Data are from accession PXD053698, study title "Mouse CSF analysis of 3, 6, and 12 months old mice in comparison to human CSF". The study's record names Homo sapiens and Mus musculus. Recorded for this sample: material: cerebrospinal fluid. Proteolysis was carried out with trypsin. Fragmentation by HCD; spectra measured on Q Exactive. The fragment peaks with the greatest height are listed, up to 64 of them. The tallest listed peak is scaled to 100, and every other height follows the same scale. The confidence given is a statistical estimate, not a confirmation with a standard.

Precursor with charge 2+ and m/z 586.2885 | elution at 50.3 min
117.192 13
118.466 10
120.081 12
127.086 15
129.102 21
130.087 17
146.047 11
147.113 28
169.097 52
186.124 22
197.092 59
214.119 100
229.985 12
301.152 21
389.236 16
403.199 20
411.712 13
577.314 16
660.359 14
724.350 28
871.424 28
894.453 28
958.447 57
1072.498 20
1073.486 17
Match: VNSFM[Oxidation]STLEK
Confidence: 99%
Modified residues: oxidation on M5 | Error: +2.9 ppm | From protein: Apolipoprotein A-IV (Apoa4, P06728) | Position in protein: 351-360 | Organism: Mus musculus | Observed mass: 1170.562 Da | Stretches of unproven order: S6-T7, L8-E9
Ions assigned: 120.081 = immonium F; 129.102 = y1-H2O; 130.087 = y1-NH3; 147.113 = y1; 186.124 = a2; 197.092 = b2-NH3; 214.119 = b2; 301.152 = b3; 389.236 = y3; 577.314 = y5; 660.359 = y6-CH4SO; 724.350 = y6; 871.424 = y7; 894.453 = y8-CH4SO; 958.447 = y8; 1072.498 = y9